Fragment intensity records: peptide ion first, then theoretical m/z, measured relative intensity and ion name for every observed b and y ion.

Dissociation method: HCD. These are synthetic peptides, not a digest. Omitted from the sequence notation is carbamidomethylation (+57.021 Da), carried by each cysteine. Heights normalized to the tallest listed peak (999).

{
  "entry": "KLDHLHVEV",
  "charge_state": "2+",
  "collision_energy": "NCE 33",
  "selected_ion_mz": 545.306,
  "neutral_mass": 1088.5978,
  "ms2": [[118.086,154,"y1"],[242.186,90,"b2"],[247.129,141,"y2"],[346.197,90,"y3"],[357.213,192,"b3"],[372.711,999,"b6++"],[422.245,640,"b7++"],[483.256,359,"y4"],[486.767,756,"b8++"],[494.272,166,"b4"],[596.340,77,"y5"],[607.356,346,"b5"],[733.399,154,"y6"],[744.415,679,"b6"],[843.484,256,"b7"],[848.426,269,"y7"],[961.510,230,"y8"],[972.526,64,"b8"]]
}

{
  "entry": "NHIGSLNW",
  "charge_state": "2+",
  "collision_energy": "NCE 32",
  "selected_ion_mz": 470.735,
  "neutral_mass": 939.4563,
  "ms2": [[205.097,460,"y1"],[252.109,999,"b2"],[319.140,110,"y2"],[365.193,599,"b3"],[422.215,180,"b4"],[509.247,430,"b5"],[622.331,210,"b6"],[736.374,320,"b7"]]
}

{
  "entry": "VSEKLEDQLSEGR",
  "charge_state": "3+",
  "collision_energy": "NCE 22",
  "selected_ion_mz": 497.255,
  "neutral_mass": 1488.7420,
  "ms2": [[187.108,130,"b2"],[224.611,50,"y4++"],[232.140,80,"y2"],[281.153,70,"y5++"],[345.182,30,"y6++"],[361.183,130,"y3"],[401.203,30,"b7++"],[402.696,20,"y7++"],[444.245,20,"b4"],[448.215,999,"y4"],[465.232,300,"b8++"],[521.774,100,"b9++"],[557.329,10,"b5"],[561.299,360,"y5"],[565.290,40,"b10++"],[587.807,70,"y10++"],[652.328,390,"y11++"],[686.372,50,"b6"],[689.358,50,"y6"],[695.844,889,"y12++"],[801.399,90,"b7"],[804.385,20,"y7"],[929.457,360,"b8"],[933.427,10,"y8"],[1042.542,20,"b9"],[1046.511,10,"y9"]]
}

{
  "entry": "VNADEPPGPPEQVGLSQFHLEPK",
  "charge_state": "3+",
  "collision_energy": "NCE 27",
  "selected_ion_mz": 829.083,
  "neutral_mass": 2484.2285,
  "ms2": [[214.119,154,"b2"],[244.166,77,"y2"],[285.156,66,"b3"],[373.208,22,"y3"],[400.183,77,"b4"],[486.292,11,"y4"],[529.225,121,"b5"],[578.311,11,"y10++"],[623.351,22,"y5"],[626.278,11,"b6"],[770.420,11,"y6"],[780.352,11,"b8"],[853.449,99,"y15++"],[881.960,44,"y16++"],[930.486,187,"y17++"],[979.013,999,"y18++"],[985.510,33,"y8"],[1043.534,22,"y19++"],[1101.047,22,"y20++"],[1136.566,33,"y21++"],[1155.616,44,"y10"]]
}

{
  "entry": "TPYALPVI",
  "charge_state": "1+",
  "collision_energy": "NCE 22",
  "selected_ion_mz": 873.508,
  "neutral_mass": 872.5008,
  "ms2": [[328.223,170,"y3"],[362.171,20,"b3"],[433.208,200,"b4"],[441.307,70,"y4"],[512.344,10,"y5"],[546.292,999,"b5"],[643.345,40,"b6"],[742.413,130,"b7"]]
}

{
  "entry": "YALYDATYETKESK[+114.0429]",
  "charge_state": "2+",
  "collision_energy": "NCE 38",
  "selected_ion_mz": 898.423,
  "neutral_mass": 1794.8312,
  "ms2": [[235.108,999,"b2"],[261.156,130,"y1"],[348.192,320,"b3"],[477.230,30,"y3"],[605.325,230,"y4"],[706.373,260,"y5"],[835.416,140,"y6"],[998.479,110,"y7"],[1099.527,60,"y8"],[1170.564,50,"y9"],[1285.591,70,"y10"]]
}

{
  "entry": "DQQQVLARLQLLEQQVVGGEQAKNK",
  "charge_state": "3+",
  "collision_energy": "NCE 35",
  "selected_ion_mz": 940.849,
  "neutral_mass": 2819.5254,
  "ms2": [[147.113,110,"y1"],[244.093,779,"b2"],[261.156,380,"y2"],[372.151,500,"b3"],[389.251,300,"y3"],[416.220,70,"y8++"],[460.288,300,"y4"],[465.754,110,"y9++"],[470.254,170,"b8++"],[500.210,360,"b4"],[515.288,30,"y10++"],[526.796,70,"b9++"],[579.317,30,"y11++"],[588.346,180,"y5"],[590.825,260,"b10++"],[599.278,280,"b5"],[643.347,20,"y12++"],[647.367,290,"b11++"],[703.909,80,"b12++"],[707.868,30,"y13++"],[712.362,90,"b6"],[717.389,60,"y6"],[768.431,50,"b13++"],[774.410,210,"y7"],[783.400,40,"b7"],[831.432,999,"y8"],[896.489,70,"b15++"],[930.500,859,"y9"],[939.501,180,"b8"],[941.523,100,"y17++"],[946.023,30,"b16++"],[1019.574,30,"y18++"],[1029.569,390,"y10"],[1052.585,170,"b9"],[1055.092,100,"y19++"],[1111.634,180,"y20++"],[1157.627,150,"y11"],[1161.169,120,"y21++"],[1180.643,270,"b10"],[1225.198,70,"y22++"],[1285.686,60,"y12"],[1289.227,40,"y23++"],[1293.727,210,"b11"],[1406.811,100,"b12"],[1414.729,30,"y13"],[1535.854,40,"b13"]]
}

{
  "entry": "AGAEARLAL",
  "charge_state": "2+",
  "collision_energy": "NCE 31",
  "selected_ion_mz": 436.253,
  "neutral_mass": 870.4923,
  "ms2": [[129.066,290,"b2"],[132.102,360,"y1"],[200.103,100,"b3"],[203.139,110,"y2"],[278.646,20,"b6++"],[316.223,10,"y3"],[329.146,10,"b4"],[370.706,10,"b8++"],[472.324,170,"y4"],[543.361,999,"y5"],[556.284,120,"b6"],[669.368,110,"b7"],[672.404,619,"y6"],[740.405,110,"b8"],[743.441,280,"y7"],[800.462,350,"y8"]]
}

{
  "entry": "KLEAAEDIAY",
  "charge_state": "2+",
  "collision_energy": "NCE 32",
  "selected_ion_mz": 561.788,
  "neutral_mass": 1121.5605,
  "ms2": [[182.081,739,"y1"],[242.186,20,"b2"],[253.118,260,"y2"],[371.229,50,"b3"],[379.190,20,"b7++"],[442.266,40,"b4"],[513.303,90,"b5"],[642.346,130,"b6"],[757.373,999,"b7"],[870.457,420,"b8"],[941.494,210,"b9"]]
}

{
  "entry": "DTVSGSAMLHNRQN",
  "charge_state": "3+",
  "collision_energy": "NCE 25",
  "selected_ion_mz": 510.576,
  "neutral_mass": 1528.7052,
  "ms2": [[133.061,190,"y1"],[217.082,160,"b2"],[316.150,20,"b3"],[403.182,20,"b4"],[417.220,20,"y3"],[456.727,10,"y7++"],[492.246,40,"y8++"],[531.263,40,"y4"],[535.762,60,"y9++"],[564.272,260,"y10++"],[607.788,999,"y11++"],[657.323,559,"y12++"],[668.322,50,"y5"],[781.406,30,"y6"],[912.447,20,"y7"]]
}

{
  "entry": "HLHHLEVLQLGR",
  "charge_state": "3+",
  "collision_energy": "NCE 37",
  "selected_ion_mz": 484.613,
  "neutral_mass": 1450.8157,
  "ms2": [[175.119,409,"y1"],[232.140,227,"y2"],[251.150,885,"b2"],[263.138,749,"b4++"],[319.680,409,"b5++"],[345.224,431,"y3"],[384.201,976,"b6++"],[388.209,749,"b3"],[433.735,204,"b7++"],[473.283,681,"y4"],[525.268,636,"b4"],[532.814,114,"y9++"],[586.367,999,"y5"],[601.344,68,"y10++"],[638.352,68,"b5"],[639.359,23,"b11++"],[685.436,795,"y6"],[767.395,159,"b6"],[814.478,931,"y7"],[866.463,91,"b7"],[927.562,454,"y8"],[1064.621,159,"y9"]]
}

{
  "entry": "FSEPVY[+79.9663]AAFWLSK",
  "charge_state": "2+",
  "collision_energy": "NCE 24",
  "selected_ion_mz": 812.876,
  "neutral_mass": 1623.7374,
  "ms2": [[147.113,10,"y1"],[234.145,40,"y2"],[235.108,30,"b2"],[347.229,30,"y3"],[364.150,30,"b3"],[533.308,40,"y4"],[560.271,10,"b5"],[582.778,20,"y9++"],[631.305,999,"y10++"],[680.377,40,"y5"],[695.826,80,"y11++"],[739.342,10,"y12++"],[751.414,30,"y6"],[822.451,40,"y7"],[874.338,10,"b7"],[1065.480,60,"y8"],[1164.549,20,"y9"],[1261.602,220,"y10"],[1278.523,10,"b10"],[1390.644,10,"y11"]]
}

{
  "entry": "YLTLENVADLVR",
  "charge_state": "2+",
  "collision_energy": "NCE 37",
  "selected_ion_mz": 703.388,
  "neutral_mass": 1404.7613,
  "ms2": [[175.119,260,"y1"],[274.187,60,"y2"],[277.155,480,"b2"],[378.202,260,"b3"],[387.271,490,"y3"],[502.298,150,"y4"],[573.336,500,"y5"],[672.404,260,"y6"],[786.447,709,"y7"],[915.489,929,"y8"],[1028.573,539,"y9"],[1129.621,999,"y10"],[1242.705,50,"y11"]]
}

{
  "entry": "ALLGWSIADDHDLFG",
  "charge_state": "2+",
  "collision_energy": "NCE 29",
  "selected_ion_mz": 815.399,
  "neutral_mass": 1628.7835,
  "ms2": [[185.128,999,"b2"],[223.108,340,"y2"],[298.213,200,"b3"],[355.234,300,"b4"],[541.313,170,"b5"],[588.278,200,"y5"],[628.345,100,"b6"],[638.286,40,"y11++"],[647.807,70,"b12++"],[703.305,110,"y6"],[704.349,60,"b13++"],[723.338,60,"y13++"],[818.332,200,"y7"],[889.369,589,"y8"],[1002.453,370,"y9"],[1089.485,889,"y10"],[1275.564,240,"y11"],[1294.606,100,"b12"],[1332.585,659,"y12"],[1407.690,110,"b13"],[1445.670,180,"y13"]]
}